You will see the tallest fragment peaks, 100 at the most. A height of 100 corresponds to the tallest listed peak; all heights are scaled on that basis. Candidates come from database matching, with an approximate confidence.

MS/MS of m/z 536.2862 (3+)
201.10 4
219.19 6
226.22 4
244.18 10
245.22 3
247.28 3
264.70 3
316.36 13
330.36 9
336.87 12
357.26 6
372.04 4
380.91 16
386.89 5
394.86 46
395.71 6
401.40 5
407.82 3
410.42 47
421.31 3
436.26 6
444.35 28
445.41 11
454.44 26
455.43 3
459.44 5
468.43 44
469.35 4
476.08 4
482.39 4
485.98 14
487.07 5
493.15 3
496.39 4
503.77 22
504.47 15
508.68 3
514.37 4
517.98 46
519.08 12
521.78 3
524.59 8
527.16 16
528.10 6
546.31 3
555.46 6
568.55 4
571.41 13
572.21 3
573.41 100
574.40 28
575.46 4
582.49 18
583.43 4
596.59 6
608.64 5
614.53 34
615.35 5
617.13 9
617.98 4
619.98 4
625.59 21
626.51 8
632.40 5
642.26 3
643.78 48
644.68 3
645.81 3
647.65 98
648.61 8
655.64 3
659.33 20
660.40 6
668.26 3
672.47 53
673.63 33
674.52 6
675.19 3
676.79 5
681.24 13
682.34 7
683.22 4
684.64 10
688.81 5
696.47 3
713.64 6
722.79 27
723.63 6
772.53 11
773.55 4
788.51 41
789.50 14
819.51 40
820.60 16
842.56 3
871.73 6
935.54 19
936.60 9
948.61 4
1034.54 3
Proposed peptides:
1. YPREIEFVESLPK | 0.99
Modifications: none
Monoisotopic mass: 1605.8403 Da
Error: -2.2 ppm
Intensity explained: 50%
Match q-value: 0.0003
Residues the ladder does not order: P2-E4, P12-K13
Interpreted peaks:
* 573.41 = y5
* 672.47 = y6
* 410.42 = y7++
* 394.86 = b6++
* 517.98 = b8++
* 468.43 = b7++
* 788.51 = b6
* 819.51 = y7
* 444.35 = y4
* 574.40 = y5 M+1
* 722.79 = y12++
* 659.33 = b5
* 935.54 = b7
* 582.49 = b9++
* 820.60 = y7 M+1
* 789.50 = b6 M+1
* 336.87 = y6++
* 445.41 = y4 M+1
* 244.18 = y2
* 936.60 = b7 M+1
* 330.36 = b5++
* 660.40 = b5 M+1
* 357.26 = y3
* 226.22 = y2-H2O
* 948.61 = y8
* 546.31 = b4
* 1034.54 = b8

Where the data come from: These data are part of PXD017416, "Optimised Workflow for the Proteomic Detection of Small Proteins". Sample from Bacillus subtilis subsp. subtilis str. 168. Sample details: strain: 168 trp+; material: cells (intracellular proteins); extract: Lys-C digest; method: LTQ Orbitrap Elite, CID. Fragmented by CID. Fragment masses are of low resolution, good to about 0.5 m/z.